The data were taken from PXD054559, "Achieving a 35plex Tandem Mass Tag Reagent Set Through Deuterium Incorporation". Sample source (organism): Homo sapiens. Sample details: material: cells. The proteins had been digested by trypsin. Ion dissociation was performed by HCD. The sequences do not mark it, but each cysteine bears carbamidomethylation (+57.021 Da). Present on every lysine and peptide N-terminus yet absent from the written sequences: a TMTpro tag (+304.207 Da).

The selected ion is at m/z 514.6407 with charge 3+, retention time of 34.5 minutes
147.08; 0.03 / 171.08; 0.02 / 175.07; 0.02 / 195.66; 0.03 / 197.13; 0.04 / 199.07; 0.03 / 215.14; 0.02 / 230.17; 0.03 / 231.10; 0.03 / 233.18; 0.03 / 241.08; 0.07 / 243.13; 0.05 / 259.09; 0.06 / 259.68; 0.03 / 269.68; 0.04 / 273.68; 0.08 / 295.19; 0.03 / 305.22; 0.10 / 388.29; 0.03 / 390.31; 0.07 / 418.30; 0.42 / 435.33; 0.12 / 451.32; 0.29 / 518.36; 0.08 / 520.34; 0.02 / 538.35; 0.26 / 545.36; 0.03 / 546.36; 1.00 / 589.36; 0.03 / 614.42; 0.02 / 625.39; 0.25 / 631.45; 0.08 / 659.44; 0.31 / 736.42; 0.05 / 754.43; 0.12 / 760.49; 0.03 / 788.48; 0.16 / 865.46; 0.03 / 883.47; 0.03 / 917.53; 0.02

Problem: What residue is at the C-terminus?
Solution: Lysine, K.

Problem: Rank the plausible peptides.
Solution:
  LQIEESSK, probability 0.99

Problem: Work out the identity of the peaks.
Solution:
147.08,internal-SS-CO
175.07,internal-SS
215.14,internal-IE-CO
231.10,internal-EE-CO
241.08,internal-EE-H2O
243.13,internal-IE
259.09,internal-EE
269.68,y2 2+
305.22,cleaved tag
390.31,a1
418.30,b1
451.32,y1
518.36,a2
520.34,y2-H2O
538.35,y2
546.36,b2
625.39,y3
631.45,a3
659.44,b3
736.42,y4-H2O
754.43,y4
760.49,a4
788.48,b4
865.46,y5-H2O
883.47,y5
917.53,b5

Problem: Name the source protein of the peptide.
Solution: General transcription factor IIF subunit 2 (GTF2F2, P13984), residues 130 to 137.

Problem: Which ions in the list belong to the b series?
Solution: b1, b2, b3, b4 and b5.